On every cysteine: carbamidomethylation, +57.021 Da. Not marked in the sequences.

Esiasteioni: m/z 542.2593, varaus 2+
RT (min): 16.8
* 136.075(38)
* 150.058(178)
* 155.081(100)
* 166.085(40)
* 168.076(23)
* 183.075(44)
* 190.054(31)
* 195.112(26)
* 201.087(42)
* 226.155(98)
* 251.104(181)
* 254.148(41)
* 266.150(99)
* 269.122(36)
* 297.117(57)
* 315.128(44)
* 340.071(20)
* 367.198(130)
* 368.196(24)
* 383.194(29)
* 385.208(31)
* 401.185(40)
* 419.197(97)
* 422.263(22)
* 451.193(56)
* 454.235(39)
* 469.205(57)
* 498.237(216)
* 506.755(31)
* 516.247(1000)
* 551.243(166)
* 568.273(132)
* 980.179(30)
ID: EANPGVPPATM
Estimated probability: 99%
Modified residues: none
Molecular formula: C46H74N12O16S
Theoretical neutral mass: 1082.5066 Da
Precursor mass error: -2.4 ppm
Share of listed intensity explained: 86%
Bonds covered: 7 of 10
Protein match: Splicing factor, proline- and glutamine-rich (Sfpq, Q8VIJ6)
Location: 635-645
Order not fixed by the main ion series: E1-A2, P4-G5, P8-A9
Ion assignments: y5 (516.25) | y5-H2O (498.24) | y2 (251.10) | y1 (150.06) | b6-NH3 (551.24) | b6 (568.27) | internal-PPAT (367.20) | internal-PG (155.08) | internal-PPA (266.15) | y4 (419.20) | b3-H2O (297.12) | b5 (469.21) | b5-H2O (451.19) | b3 (315.13) | b2-H2O (183.08) | b2 (201.09) | internal-PGV (254.15) | y4-H2O (401.19) | internal-NPG (269.12) | internal-PP (195.11)

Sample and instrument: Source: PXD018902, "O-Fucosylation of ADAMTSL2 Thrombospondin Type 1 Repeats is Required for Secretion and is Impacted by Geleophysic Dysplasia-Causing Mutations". Sampled organism(s): Mus musculus. Conditions of this sample: strain: HEK293T (expression host); material: purified recombinant ADAMTSL2-Myc-6xHis protein. Proteins were digested with chymotrypsin. Fragmentation by HCD; spectra measured on Q Exactive.